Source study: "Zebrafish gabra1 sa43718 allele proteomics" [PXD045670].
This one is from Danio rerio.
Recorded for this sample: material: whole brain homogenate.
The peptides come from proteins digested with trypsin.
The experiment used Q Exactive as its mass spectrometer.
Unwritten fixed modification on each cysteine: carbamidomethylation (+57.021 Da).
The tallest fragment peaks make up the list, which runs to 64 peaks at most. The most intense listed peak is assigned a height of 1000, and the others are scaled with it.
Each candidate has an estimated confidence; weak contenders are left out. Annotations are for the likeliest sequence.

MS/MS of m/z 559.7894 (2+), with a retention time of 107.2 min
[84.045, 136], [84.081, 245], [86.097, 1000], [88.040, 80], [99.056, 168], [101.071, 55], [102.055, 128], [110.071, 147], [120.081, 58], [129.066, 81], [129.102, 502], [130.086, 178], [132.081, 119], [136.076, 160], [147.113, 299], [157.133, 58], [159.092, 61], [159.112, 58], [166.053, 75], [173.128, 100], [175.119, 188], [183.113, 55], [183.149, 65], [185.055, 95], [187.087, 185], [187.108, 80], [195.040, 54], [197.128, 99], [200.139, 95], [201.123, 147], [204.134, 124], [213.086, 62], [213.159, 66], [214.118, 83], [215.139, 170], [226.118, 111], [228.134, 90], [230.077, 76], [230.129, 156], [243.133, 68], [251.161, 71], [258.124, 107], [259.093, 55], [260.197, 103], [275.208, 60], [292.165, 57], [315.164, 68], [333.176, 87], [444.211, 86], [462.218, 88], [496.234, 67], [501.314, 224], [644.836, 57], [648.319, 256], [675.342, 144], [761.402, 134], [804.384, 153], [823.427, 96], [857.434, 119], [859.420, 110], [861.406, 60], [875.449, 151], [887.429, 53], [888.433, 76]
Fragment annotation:
- 147.11: y1 +K
- 204.13: y2 +G
- 333.18: y3 +E
- 462.22: y4 +E
- 648.32: y6 +SV
- 761.40: y7 +L
- 875.45: y8 +N
- 129.10: y1-H2O
- 130.09: y1-NH3
- 187.11: y2-NH3
- 315.16: y3-H2O
- 444.21: y4-H2O
- 857.43: y8-H2O
- 226.12: b3-H2O
- 84.05: Imm-E-H2O
- 84.08: Imm-K-NH3
- 86.10: Imm-L/I
- 102.06: Imm-E
Candidate sequences:
1. GSVNLSVEEGK	confident
Chemical formula: C46H79N13O19
Calculated mass: 1117.5615 Da
Error: +2.4 ppm
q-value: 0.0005
From protein: Bifunctional glutamate/proline--tRNA ligase (eprs1, A0A8M3ARK1)
Residues: 25-35
Protein's organism: Danio rerio
Measured neutral mass: 1117.564 Da
Stretches of unproven order: G1-V3, S6-V7